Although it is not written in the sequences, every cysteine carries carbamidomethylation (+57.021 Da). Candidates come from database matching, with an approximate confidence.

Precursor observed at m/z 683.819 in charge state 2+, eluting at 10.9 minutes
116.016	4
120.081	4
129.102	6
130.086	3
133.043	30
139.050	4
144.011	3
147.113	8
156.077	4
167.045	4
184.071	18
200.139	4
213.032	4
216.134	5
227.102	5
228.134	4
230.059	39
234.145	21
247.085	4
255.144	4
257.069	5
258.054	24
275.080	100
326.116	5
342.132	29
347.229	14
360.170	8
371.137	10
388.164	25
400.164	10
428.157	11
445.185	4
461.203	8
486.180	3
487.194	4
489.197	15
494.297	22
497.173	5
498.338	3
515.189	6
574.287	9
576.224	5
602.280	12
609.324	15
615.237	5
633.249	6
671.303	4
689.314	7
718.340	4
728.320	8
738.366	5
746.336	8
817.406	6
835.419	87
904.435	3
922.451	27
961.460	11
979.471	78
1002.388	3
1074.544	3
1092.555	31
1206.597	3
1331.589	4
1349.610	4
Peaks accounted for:
- 147.11: y1 +K
- 234.15: y2 +S
- 347.23: y3 +L
- 494.30: y4 +F
- 609.32: y5 +D
- 738.37: y6 +E
- 835.42: y7 +P
- 922.45: y8 +S
- 979.47: y9 +G
- 1092.56: y10 +L
- 1206.60: y11 +N
- 275.08: b2 +CN
- 388.16: b3 +L
- 445.19: b4 +G
- 129.10: y1-H2O
- 130.09: y1-NH3
- 216.13: y2-H2O
- 817.41: y7-H2O
- 904.44: y8-H2O
- 961.46: y9-H2O
- 1074.54: y10-H2O
- 257.07: b2-H2O
- 258.05: b2-NH3
- 371.14: b3-NH3
- 428.16: b4-NH3
- 515.19: b5-NH3
- 133.04: a1
- 247.09: a2
- 360.17: a3
- 200.14: int. NL-CO
- 227.10: int. PE
- 228.13: int. NL
- 342.13: int. PED
- 489.20: int. PEDF
- 602.28: int. PEDFL
- 689.31: int. PEDFLS
- 120.08: Imm-F
Sequences that fit:
- CNLGSPEDFLSK	0.99
PTMs: only the fixed ones | Elemental formula: C58H91N15O21S | Share of listed intensity explained: 78% | Backbone bonds with an ion: 11 of 11 | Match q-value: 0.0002 | Order not fixed by the main ion series: none

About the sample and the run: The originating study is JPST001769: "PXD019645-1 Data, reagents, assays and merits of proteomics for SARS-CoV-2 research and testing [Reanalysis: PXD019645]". Proteins were subjected to digestion with trypsin. These spectra were measured on Orbitrap Fusion Lumos.